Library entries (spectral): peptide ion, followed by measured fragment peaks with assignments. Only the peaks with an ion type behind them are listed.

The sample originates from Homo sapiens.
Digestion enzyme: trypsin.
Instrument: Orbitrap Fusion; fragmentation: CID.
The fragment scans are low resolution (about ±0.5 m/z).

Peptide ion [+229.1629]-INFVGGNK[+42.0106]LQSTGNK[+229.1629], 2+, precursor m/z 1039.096
343.37|13 (b(1))
376.30|10 (y(1))
457.35|22 (b(2))
490.36|6 (y(2))
547.35|21 (y(3))
576.38|27 (a(3))
604.41|56 (b(3))
648.46|20 (y(4))
675.42|14 (a(4))
703.36|59 (b(4))
717.52|5 (y(5)-H2O)
735.48|55 (y(5))
760.43|17 (b(5))
817.47|8 (b(6))
845.34|7 (y(6)-H2O)
846.45|19 (y(6)-NH3)
863.43|33 (y(6))
931.52|17 (b(7))
976.59|35 (y(7))
1030.47|38 (parent-H2O++)
1101.78|33 (b(8))
1146.80|14 (y(8))
1215.03|41 (b(9))
1260.82|8 (y(9))
1317.97|29 (y(10))
1325.83|5 (b(10)-NH3)
1343.03|40 (b(10))
1357.83|11 (y(11)-NH3)
1374.93|100 (y(11))
1429.90|12 (b(11))
1456.97|4 (y(12)-NH3)
1473.99|30 (y(12))
1513.01|7 (b(12)-H2O)
1530.99|8 (b(12))
1621.02|14 (y(13))
1702.03|13 (b(14))
1703.03|9 (b(14) isotope)
1718.08|6 (y(14)-NH3)
1735.07|31 (y(14))
Reliability: 99%

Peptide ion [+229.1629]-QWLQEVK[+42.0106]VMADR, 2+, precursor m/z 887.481
358.16|30 (b(1))
544.29|30 (b(2))
657.46|40 (b(3))
744.36|28 (y(6)-NH3)
761.33|23 (y(6))
785.41|30 (b(4))
860.46|75 (y(7))
861.35|22 (y(7) isotope)
878.60|100 (parent-H2O++)
989.32|24 (y(8))
1013.56|47 (b(6))
1117.69|33 (y(9))
1183.67|31 (b(7))
1230.63|23 (y(10))
1416.89|31 (y(11))
1599.97|23 (b(11))
Reliability: 99%